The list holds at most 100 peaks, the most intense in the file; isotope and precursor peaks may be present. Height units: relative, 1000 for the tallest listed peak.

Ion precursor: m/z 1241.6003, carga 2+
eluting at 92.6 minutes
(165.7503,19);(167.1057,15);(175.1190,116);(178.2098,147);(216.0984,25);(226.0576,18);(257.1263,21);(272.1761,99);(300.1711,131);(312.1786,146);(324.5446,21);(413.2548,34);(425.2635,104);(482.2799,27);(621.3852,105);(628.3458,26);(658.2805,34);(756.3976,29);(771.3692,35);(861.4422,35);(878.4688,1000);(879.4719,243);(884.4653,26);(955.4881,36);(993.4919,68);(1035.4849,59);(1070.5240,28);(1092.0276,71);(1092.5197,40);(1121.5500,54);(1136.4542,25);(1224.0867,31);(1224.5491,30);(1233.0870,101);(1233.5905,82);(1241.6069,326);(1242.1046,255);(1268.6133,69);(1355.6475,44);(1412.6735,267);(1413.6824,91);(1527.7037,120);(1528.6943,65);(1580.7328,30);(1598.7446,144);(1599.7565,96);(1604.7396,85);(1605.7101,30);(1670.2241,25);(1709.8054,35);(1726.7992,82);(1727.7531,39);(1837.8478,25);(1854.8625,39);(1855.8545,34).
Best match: WLLSQQQADGSFQDPC[Carbamidomethyl]PVIHR 99%
Molecular formula: C109H164N32O33S
Theoretical neutral mass: 2481.1859 Da
Measured neutral mass: 2481.186 Da
Stretches of unproven order: W1-L2, S4-Q5, P15-C16, P17-V18
Ion assignments: 878.4688 (y7); 1241.6069 (parent²⁺); 1412.6735 (y12); 1242.1046 (parent²⁺ iso1); 879.4719 (y7 iso1); 312.1786 (y2); 1598.7446 (y14); 300.1711 (b2); 1527.7037 (y13); 175.1190 (y1); 621.3852 (y5); 425.2635 (y3); 1233.0870 (parent-NH3²⁺); 272.1761 (a2); 1599.7565 (y14 iso1); 1413.6824 (y12 iso1); 1604.7396 (b14); 1233.5905 (parent-NH3²⁺ iso1); 1726.7992 (y15); 1092.0276 (y19²⁺); 1268.6133 (y10); 993.4919 (y8); 1528.6943 (y13 iso1); 1035.4849 (y18²⁺); 1121.5500 (y9); 1355.6475 (y11); 1092.5197 (y19²⁺ iso1); 1854.8625 (y16); 955.4881 (b8); 861.4422 (y7-NH3); 1855.8545 (y16 iso1); 413.2548 (b3); 1580.7328 (y14-H2O); 756.3976 (b6); 1070.5240 (b9); 482.2799 (b4-H2O); 884.4653 (b7); 628.3458 (b5); 1837.8478 (y16-NH3); 216.0984 (SQ internal); 257.1263 (QQ internal)

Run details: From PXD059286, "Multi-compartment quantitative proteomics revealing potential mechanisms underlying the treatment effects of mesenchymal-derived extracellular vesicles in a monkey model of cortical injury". The sample is from Macaca mulatta. Sample conditions: material: depleted plasma; health: cortical injury of primary motor cortex; time: 14 days after injury (before second infusion). The peptides come from proteins digested with trypsin. The measurements used Orbitrap Fusion Lumos as the mass spectrometer and HCD for fragmentation.